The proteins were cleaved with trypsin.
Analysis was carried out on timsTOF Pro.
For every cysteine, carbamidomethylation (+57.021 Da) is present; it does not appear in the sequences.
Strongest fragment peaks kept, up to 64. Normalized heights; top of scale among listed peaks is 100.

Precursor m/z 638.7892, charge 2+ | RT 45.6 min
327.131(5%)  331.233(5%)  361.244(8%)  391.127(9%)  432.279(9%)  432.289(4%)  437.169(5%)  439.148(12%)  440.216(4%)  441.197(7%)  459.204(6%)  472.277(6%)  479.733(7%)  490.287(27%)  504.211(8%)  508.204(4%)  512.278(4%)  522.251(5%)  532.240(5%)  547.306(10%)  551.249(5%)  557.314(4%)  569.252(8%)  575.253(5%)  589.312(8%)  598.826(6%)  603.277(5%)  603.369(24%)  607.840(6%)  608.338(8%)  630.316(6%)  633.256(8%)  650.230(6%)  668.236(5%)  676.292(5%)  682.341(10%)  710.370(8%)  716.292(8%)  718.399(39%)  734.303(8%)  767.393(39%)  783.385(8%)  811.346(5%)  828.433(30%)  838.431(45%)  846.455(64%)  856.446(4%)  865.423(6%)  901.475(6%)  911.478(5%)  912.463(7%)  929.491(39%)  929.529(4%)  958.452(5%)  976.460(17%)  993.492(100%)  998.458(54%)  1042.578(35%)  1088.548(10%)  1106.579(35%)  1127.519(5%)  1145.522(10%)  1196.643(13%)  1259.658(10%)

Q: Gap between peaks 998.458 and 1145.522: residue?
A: That is a gap of 147.064, so it matches phenylalanine (F) (residue mass 147.068).

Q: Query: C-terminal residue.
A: The residue is lysine (K).

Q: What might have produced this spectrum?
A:
* MFCAGYDTIAK (confidence 0.99)

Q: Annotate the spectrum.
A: 331.233 (y3 +IAK), 432.279 (y4 +T), 547.306 (y5 +D), 710.370 (y6 +Y), 767.393 (y7 +G), 838.431 (y8 +A), 998.458 (y9 +C), 1145.522 (y10 +F), 439.148 (b3 +MFC), 1127.519 (y10-H2O)

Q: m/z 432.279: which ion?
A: m/z 432.279 is assigned as y4, that is, the last 4 residues (TIAK), charge 1+.

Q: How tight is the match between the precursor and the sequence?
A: The expected m/z is 638.7887, making the error +0.8 ppm.

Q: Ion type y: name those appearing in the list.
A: y3, y4, y5, y6, y7, y8, y9 and y10.